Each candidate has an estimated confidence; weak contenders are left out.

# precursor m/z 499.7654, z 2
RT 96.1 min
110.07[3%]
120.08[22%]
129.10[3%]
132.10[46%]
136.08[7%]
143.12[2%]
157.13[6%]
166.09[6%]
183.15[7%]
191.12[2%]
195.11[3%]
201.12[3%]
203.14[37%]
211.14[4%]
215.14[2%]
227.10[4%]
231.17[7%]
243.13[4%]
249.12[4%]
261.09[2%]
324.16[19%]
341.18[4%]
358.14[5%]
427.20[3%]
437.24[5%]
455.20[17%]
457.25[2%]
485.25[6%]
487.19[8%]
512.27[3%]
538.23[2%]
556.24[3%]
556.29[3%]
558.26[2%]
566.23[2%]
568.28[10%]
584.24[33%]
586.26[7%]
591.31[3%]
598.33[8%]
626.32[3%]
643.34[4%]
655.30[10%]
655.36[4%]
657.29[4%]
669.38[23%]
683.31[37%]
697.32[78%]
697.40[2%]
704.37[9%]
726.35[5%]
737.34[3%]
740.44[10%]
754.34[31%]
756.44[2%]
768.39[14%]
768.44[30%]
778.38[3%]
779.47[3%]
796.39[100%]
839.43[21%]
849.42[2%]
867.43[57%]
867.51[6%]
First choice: LPPEMEVAL [0.99]
Calculated mass: 997.5154 Da
Share of listed intensity explained: 67%
Cleavages seen: 6 of 8
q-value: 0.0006
Protein: Microtubule-associated protein 4 (MAP4, P27816)
Residues: 536-544
Precursor neutral mass: 997.516 Da
Annotation:
ion	m/z
y1	132.10
a2	183.15
int. PP	195.11
y2	203.14
b2	211.14
int. PE	227.10
int. EM	261.09
int. PPE	324.16
int. PEM	358.14
b4	437.24
int. PPEM	455.20
int. PEME	487.19
b5	568.28
int. PPEME	584.24
int. PEMEV	586.26
int. PEMEVA	657.29
int. PPEMEV	683.31
b6	697.32
a7	768.39
b7-18	778.38
b7	796.39
a8	839.43
b8-18	849.42
b8	867.43

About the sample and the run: Sample origin: Homo sapiens. Sample conditions: material: primary tumor tissue (large intestine); clinical group: colorectal adenocarcinoma; extract: HLA class I peptides (W6/32 immunoprecipitation). The peptides were analyzed without enzymatic digestion. These spectra were measured on Orbitrap Ascend.